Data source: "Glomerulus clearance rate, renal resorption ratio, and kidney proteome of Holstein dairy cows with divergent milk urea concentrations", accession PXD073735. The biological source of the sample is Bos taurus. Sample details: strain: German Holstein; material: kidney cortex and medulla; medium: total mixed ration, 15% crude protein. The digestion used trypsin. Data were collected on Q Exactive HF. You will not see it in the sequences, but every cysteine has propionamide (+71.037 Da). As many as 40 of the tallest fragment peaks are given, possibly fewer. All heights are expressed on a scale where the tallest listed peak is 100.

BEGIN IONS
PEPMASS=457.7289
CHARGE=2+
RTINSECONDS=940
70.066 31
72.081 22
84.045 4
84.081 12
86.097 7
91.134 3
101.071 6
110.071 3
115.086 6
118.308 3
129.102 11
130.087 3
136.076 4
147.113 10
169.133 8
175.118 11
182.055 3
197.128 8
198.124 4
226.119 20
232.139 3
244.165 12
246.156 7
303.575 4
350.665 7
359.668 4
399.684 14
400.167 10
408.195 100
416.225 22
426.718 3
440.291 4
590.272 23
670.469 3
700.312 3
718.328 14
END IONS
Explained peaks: 70.07 = imm(P), 72.08 = imm(V), 84.05 = imm(Q-17), 101.07 = imm(Q), 169.13 = a(2), 175.12 = y(1), 197.13 = b(2), 198.12 = internal PQ-28, 226.12 = internal PQ, 232.14 = y(2), 350.67 = y(6)-18^2, 359.67 = y(6)^2, 399.68 = y(7)-17^2, 400.17 = internal PQC, 408.20 = y(7)^2, 416.23 = y(4), 590.27 = y(5), 700.31 = y(6)-18, 718.33 = y(6)
Match: VPQCPSGR, probability 99%
Modifications: only the fixed ones | Explained intensity: 77% | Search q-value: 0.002 | Observed mass: 913.443 Da | Stretches of unproven order: P5-S6